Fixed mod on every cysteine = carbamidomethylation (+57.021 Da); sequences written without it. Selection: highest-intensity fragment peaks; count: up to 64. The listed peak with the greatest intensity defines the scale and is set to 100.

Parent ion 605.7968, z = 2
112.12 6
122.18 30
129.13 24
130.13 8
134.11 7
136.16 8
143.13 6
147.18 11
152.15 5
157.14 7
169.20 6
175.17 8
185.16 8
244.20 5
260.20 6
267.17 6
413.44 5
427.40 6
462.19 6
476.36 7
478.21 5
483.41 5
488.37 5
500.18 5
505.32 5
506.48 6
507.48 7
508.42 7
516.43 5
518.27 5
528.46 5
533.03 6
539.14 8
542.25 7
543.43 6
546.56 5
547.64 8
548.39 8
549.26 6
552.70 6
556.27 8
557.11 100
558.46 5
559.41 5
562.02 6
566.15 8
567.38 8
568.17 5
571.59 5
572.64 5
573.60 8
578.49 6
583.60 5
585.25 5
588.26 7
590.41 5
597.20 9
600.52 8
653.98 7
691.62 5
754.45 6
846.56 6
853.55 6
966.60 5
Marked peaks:
y1-H2O: 129.13
y1: 147.18
y2: 260.20
b6-H2O: 539.14
y10++: 548.39
y5-H3PO4: 556.27
ID: DEIAGARAS(ph)LK, 0.50

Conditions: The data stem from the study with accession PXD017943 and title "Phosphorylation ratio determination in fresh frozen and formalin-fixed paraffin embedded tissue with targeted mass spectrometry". Sample source (organism): Homo sapiens. Sample conditions: material: formalin-fixed paraffin-embedded brain tissue; clinical group: normal brain. Measured on Orbitrap Fusion Lumos. MS2 resolution: low (0.5 m/z tolerance).